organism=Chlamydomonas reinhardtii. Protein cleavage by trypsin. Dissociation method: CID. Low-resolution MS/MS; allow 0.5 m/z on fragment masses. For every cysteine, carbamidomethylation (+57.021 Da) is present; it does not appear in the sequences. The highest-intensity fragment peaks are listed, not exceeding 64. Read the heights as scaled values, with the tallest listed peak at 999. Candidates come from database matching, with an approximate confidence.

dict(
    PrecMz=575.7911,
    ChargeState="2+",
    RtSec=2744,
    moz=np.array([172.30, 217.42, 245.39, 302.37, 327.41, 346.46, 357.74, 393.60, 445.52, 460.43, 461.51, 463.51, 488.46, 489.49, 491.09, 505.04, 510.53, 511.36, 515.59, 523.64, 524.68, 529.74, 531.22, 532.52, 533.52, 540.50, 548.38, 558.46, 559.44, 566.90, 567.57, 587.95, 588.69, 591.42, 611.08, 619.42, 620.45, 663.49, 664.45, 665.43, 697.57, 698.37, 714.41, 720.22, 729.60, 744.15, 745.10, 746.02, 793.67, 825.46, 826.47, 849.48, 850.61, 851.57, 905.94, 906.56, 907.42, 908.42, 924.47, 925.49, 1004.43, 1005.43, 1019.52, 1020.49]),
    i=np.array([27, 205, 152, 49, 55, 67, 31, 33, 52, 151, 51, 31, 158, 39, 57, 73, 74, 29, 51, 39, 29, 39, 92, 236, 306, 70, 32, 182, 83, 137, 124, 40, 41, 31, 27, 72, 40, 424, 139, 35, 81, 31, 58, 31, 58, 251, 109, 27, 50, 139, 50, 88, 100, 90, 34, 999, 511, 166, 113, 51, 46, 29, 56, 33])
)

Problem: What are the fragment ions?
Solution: a2 217.42; b2 245.39; b3 302.37; y3 346.46; y4 445.52; a4 460.43; b4 488.46; b4 13C 489.49; y9++ 510.53; y5 532.52; precursor-H2O++ 566.90; a5 591.42; b5 619.42; y6 663.49; y6 13C 664.45; y7 849.48; y8 906.56; y8 13C 907.42

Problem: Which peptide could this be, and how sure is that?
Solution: MIGWMSVAQK
Confidence: high, 99%